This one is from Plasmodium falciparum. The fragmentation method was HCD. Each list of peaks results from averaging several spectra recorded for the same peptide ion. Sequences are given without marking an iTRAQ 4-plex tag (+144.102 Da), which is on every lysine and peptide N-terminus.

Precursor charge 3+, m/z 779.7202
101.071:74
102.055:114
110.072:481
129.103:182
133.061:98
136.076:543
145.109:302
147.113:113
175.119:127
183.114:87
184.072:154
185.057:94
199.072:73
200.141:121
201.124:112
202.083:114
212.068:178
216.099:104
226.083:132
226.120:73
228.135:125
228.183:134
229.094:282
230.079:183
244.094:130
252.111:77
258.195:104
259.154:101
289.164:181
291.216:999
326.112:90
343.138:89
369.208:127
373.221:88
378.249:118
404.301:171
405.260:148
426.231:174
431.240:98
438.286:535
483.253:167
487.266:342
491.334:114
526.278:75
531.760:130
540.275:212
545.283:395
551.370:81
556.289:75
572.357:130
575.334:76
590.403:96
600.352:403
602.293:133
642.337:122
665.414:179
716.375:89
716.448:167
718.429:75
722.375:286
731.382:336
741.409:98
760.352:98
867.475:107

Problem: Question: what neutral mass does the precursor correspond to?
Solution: 2336.139 Da [(m/z − 1.00728) × 3].

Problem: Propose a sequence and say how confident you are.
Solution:
#1 IDNIHNNNYNNSDNIFK [99%]

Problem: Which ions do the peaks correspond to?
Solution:
110.072,imm. H
136.076,imm. Y
145.109,intact tag
184.072,int. NS-H2O
200.141,int. NI-CO
202.083,int. NS
228.135,int. NI
229.094,int. NN
230.079,int. DN
252.111,int. HN
258.195,b1+
291.216,y1+
343.138,int. NNN
369.208,b5++
373.221,b2+
426.231,b6++
438.286,y2+
483.253,b7++
487.266,b3+
531.760,b8-NH3++
540.275,b8++
551.370,y3+
572.357,a4+
600.352,b4+
665.414,y4+
867.475,y6+

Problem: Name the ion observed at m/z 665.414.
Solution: The signal at m/z 665.414 is annotated y4+: the last 4 residues (NIFK), charge 1+.

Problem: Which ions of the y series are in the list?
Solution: y1, y2, y3, y4 and y6.